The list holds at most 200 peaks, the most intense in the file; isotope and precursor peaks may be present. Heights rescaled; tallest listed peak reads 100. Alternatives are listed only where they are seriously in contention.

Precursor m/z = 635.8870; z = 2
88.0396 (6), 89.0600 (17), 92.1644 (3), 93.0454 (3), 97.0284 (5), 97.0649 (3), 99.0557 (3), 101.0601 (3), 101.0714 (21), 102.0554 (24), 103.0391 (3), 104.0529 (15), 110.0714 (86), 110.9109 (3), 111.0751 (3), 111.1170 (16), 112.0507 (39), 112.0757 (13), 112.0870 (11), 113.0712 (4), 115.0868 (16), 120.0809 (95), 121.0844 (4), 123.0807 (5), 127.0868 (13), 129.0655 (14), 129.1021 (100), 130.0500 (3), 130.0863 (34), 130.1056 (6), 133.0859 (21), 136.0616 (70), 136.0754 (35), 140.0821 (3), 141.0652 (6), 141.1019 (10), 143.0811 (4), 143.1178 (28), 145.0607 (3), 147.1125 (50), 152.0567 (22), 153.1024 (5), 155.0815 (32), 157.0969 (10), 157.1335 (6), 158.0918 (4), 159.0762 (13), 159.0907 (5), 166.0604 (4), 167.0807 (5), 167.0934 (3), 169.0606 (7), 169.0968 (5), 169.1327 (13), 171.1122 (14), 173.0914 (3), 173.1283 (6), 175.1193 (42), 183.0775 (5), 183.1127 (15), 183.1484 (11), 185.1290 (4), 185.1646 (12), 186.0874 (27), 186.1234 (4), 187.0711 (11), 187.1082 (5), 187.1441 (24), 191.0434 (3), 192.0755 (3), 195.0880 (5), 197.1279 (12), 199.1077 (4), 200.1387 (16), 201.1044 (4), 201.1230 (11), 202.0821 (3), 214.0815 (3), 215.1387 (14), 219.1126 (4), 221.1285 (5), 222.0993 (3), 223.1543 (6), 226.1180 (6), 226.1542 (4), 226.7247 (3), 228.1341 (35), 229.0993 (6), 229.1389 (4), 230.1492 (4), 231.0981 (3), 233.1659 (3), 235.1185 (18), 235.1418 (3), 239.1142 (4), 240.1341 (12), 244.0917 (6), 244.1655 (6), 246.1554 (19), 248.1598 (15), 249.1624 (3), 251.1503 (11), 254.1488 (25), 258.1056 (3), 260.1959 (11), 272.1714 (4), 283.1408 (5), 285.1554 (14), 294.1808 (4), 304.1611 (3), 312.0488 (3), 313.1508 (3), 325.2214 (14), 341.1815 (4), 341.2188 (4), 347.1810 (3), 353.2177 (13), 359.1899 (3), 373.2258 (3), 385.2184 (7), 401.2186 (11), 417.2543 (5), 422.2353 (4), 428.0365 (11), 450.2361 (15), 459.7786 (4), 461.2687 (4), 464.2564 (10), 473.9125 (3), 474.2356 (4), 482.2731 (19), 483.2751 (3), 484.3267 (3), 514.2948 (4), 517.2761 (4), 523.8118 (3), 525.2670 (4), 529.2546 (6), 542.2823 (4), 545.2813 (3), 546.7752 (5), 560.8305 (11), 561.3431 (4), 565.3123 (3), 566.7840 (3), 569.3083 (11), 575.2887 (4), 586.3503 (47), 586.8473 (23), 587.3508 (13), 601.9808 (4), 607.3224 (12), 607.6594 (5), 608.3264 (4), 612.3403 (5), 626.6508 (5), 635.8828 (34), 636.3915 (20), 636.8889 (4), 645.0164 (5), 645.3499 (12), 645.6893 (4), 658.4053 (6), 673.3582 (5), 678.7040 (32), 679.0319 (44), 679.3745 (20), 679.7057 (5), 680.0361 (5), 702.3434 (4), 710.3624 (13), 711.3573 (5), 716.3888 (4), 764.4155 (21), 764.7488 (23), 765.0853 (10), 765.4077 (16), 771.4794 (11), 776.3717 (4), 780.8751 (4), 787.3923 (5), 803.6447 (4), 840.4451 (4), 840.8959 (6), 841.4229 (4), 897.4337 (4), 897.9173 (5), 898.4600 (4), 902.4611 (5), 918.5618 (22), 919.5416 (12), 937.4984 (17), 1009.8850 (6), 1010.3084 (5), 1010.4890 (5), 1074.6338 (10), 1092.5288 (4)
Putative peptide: VPGVFIQLGGRK
Match probability: 0.99
Molecular formula: C59H99N17O14; Calculated mass: 1269.7557 Da; Share of listed intensity explained: 27%; Bonds covered: 8 of 11; Stretches of unproven order: Q7-L8, G9-R11
Annotation: [(147.1125, "y1+ +K"), (417.2543, "y4+ +GGR"), (658.4053, "y6+ +QL"), (771.4794, "y7+ +I"), (918.5618, "y8+ +F"), (459.7786, "y8++"), (1074.6338, "y10+ +GV"), (586.3503, "y11++ +P"), (197.1279, "b2+ +VP"), (254.1488, "b3+ +G"), (353.2177, "b4+ +V"), (129.1021, "y1-H2O+"), (130.0863, "y1-NH3+"), (482.2731, "b5-H2O+"), (169.1327, "a2+"), (226.1542, "a3+"), (325.2214, "a4+"), (635.8828, "prec++"), (101.0714, "imm(Q)"), (112.0870, "imm(R-NH3)"), (120.0809, "imm(F)"), (121.0844, "imm(F) isotope"), (130.1056, "y1-H2O+ isotope"), (483.2751, "b5-H2O+ isotope"), (586.8473, "y11++ isotope"), (587.3508, "y11++ 2nd isotope")]

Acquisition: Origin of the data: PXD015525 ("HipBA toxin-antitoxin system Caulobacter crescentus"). Organism(s): Caulobacter vibrioides NA1000. Experimental condition: strain: NA1000; material: cells; genotype: wild type; time: exponential phase; medium: PYE; extract: SCX fraction, IMAC phosphopeptide enrichment. Proteolysis was carried out with trypsin. Instrument: Q Exactive; fragmentation: HCD.